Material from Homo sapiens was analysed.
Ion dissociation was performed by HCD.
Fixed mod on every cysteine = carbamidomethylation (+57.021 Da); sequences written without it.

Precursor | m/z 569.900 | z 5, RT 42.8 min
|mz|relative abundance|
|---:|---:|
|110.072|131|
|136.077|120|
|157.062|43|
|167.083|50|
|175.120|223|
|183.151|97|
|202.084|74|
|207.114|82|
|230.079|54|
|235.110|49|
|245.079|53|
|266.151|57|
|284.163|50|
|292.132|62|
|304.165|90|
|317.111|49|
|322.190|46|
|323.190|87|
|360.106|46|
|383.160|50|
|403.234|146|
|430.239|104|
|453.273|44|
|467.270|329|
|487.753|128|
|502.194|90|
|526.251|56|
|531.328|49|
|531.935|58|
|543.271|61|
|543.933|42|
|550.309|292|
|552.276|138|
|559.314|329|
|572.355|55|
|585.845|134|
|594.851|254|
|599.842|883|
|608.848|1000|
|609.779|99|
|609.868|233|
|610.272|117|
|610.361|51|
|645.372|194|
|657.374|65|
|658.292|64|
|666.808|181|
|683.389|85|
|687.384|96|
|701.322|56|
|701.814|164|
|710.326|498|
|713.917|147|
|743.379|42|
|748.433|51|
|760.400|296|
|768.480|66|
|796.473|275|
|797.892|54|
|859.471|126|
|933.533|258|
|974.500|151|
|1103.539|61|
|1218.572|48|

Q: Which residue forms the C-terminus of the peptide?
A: Arginine, symbol R.

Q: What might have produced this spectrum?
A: REIGNLLHPSVPISNDEDVDNKVER (prob. 99%)

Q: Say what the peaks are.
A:
110.072	imm. H
175.120	y1+
202.084	internal SN
230.079	internal ND
245.079	internal DE
266.151	internal PSV-H2O
284.163	internal PSV
304.165	y2+
317.111	internal SND
323.190	y5++
360.106	internal DED
403.234	y3+
430.239	y7++
467.270	b8++
487.753	y8++
531.328	y4+
543.271	y9-H2O++
543.933	y14+++
550.309	b10-H2O++
552.276	y9++
559.314	b10++
599.842	b11-H2O++
608.848	b11++
645.372	y5+
657.374	b12++
658.292	y11-NH3++
666.808	y11++
683.389	b6+
701.322	y12-H2O++
701.814	y12-NH3++
710.326	y12++
713.917	b13++
743.379	y6-NH3+
748.433	b14-H2O++
760.400	y6+
768.480	a7+
796.473	b7+
859.471	y7+
933.533	b8+
974.500	y8+
1103.539	y9+
1218.572	y10+

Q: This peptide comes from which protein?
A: Serine--tRNA ligase, cytoplasmic (SARS1, P49591), residues 133 to 157.